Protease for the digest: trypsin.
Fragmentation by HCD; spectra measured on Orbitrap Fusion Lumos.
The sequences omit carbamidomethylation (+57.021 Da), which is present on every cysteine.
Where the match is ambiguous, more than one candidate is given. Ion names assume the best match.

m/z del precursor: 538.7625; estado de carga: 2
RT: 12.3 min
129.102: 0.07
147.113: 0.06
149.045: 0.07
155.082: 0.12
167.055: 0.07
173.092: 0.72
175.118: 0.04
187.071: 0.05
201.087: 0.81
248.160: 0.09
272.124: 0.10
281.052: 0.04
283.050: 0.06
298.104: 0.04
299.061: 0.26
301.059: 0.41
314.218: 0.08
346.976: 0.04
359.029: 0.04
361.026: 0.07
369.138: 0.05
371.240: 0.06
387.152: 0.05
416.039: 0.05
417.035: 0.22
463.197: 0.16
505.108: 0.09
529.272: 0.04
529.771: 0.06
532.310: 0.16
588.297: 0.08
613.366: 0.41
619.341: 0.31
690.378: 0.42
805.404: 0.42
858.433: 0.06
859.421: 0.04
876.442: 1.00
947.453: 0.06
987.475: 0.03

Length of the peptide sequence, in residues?
It has 11 residues.

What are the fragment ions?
[(147.113, "y1"), (248.160, "y2"), (532.310, "y5"), (619.341, "y6"), (690.378, "y7"), (805.404, "y8"), (876.442, "y9"), (201.087, "b2"), (272.124, "b3"), (387.152, "b4"), (129.102, "y1-H2O"), (858.433, "y9-H2O"), (859.421, "y9-NH3"), (987.475, "y10-H2O"), (369.138, "b4-H2O"), (173.092, "a2"), (187.071, "AD internal")]

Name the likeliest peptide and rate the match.
AEADASGNLTK
P(correct): 99%